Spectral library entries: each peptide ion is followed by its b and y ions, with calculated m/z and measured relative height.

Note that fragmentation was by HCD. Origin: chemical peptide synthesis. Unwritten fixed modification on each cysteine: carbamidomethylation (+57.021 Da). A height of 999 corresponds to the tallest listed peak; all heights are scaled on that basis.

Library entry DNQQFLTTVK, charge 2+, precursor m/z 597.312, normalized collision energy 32
147.113 340 y1
230.077 440 b2
246.181 200 y2
347.229 390 y3
354.718 20 y6²⁺
358.136 260 b3
448.277 809 y4
482.777 30 y8²⁺
486.194 120 b4
561.361 629 y5
633.263 60 b5
708.429 999 y6
836.488 559 y7
964.546 220 y8

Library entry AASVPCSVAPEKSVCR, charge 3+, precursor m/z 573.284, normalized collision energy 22
143.081 40 b2
230.114 40 b3
329.182 50 b4
695.334 999 y12²⁺
744.869 50 y13²⁺
788.385 220 y14²⁺

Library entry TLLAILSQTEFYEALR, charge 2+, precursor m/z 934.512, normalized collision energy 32
175.119 150 y1
215.139 729 b2
288.203 50 y2
328.223 739 b3
359.240 180 y3
399.260 919 b4
488.283 130 y4
512.344 280 b5
625.428 50 b6
651.346 130 y5
798.414 200 y6
927.457 190 y7
1028.505 370 y8
1156.563 240 y9
1243.595 999 y10
1356.679 789 y11
1469.763 240 y12
1540.801 150 y13
1653.885 30 y14

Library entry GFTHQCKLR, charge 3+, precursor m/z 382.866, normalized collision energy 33
175.119 529 y1
205.097 120 b2
222.106 20 b4²⁺
288.203 350 y2
288.668 40 y4²⁺
352.697 30 y5²⁺
416.298 180 y3
421.227 779 y6²⁺
471.751 430 y7²⁺
545.285 30 y8²⁺
576.329 509 y4
704.387 999 y5
841.446 20 y6

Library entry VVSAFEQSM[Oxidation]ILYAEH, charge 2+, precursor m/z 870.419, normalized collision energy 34
156.077 999 y1
199.144 719 b2
285.119 280 y2
286.176 360 b3
356.156 649 y3
357.213 90 b4
504.282 40 b5
519.220 739 y4
554.261 30 y9²⁺
632.304 460 y5
745.388 160 y6
761.383 20 b7
892.423 90 y7
979.455 180 y8
1107.514 60 y9
1108.534 20 b10
1236.557 100 y10
1383.625 70 y11
1541.694 40 y13

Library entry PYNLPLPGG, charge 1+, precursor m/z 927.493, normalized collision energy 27
230.114 380 y3
375.166 270 b3
440.250 559 y5
488.250 440 b4
553.334 110 y6
585.303 170 b5
698.387 999 b6
852.461 110 b8

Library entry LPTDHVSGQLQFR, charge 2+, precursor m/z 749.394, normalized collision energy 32
175.119 100 y1
211.144 90 b2
312.192 30 b3
322.187 50 y2
427.219 120 b4
450.246 60 y3
468.233 10 b9²⁺
536.288 350 y9²⁺
563.330 60 y4
564.278 170 b5
593.802 120 y10²⁺
644.326 110 y11²⁺
662.338 10 b12²⁺
663.346 130 b6
691.389 20 y5
692.852 739 y12²⁺
748.410 230 y6
750.378 30 b7
835.442 999 y7
934.510 450 y8
1071.569 250 y9
1176.601 20 b11
1186.596 120 y10
1287.644 190 y11
1323.669 10 b12
1384.697 30 y12

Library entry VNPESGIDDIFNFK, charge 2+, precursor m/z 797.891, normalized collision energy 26
214.119 80 b2
294.181 20 y2
408.224 20 y3
555.293 20 y4
668.377 10 y5
691.335 999 y12²⁺
748.357 50 y13²⁺
783.404 20 y6
898.430 60 y7
1011.515 20 y8
1068.536 70 y9
1155.568 110 y10
1284.611 30 y11
1381.663 120 y12

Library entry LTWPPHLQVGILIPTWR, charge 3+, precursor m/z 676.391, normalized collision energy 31
175.119 90 y1
215.139 140 b2
280.153 110 y4²⁺
462.246 30 y3
559.299 839 y4
672.383 260 y5
716.925 90 y12²⁺
765.451 130 y13²⁺
785.467 240 y6
813.978 999 y14²⁺
907.017 110 y15²⁺
955.572 240 y8
1054.641 80 y9
1129.615 110 b10
1182.699 80 y10
1242.699 90 b11
1295.783 50 y11
1355.783 40 b12
1529.895 30 y13

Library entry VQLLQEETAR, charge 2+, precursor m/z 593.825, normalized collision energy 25
175.119 30 y1
228.134 939 b2
246.156 20 y2
341.218 450 b3
347.204 50 y3
367.177 20 y6²⁺
423.719 20 y7²⁺
454.302 100 b4
476.246 80 y4
480.261 70 y8²⁺
544.291 140 y9²⁺
582.361 40 b5
605.289 210 y5
711.404 20 b6
733.348 480 y6
846.432 519 y7
941.494 10 b8
959.516 999 y8
1087.574 20 y9

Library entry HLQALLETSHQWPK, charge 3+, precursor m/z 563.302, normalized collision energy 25
147.113 139 y1
244.166 666 y2
251.150 958 b2
282.169 83 b5²⁺
338.711 55 b6²⁺
348.185 194 y5²⁺
379.209 69 b3
391.701 153 y6²⁺
403.232 139 b7²⁺
430.245 166 y3
442.225 458 y7²⁺
450.246 416 b4
506.746 153 y8²⁺
558.303 389 y4
565.801 153 b10²⁺
619.830 83 y10²⁺
629.831 583 b11²⁺
655.349 222 y11²⁺
676.414 375 b6
695.362 333 y5
719.378 999 y12²⁺
722.870 638 b12²⁺
775.920 624 y13²⁺
782.394 375 y6
805.457 305 b7
883.442 583 y7
1012.485 319 y8
1125.569 125 y9
1238.653 42 y10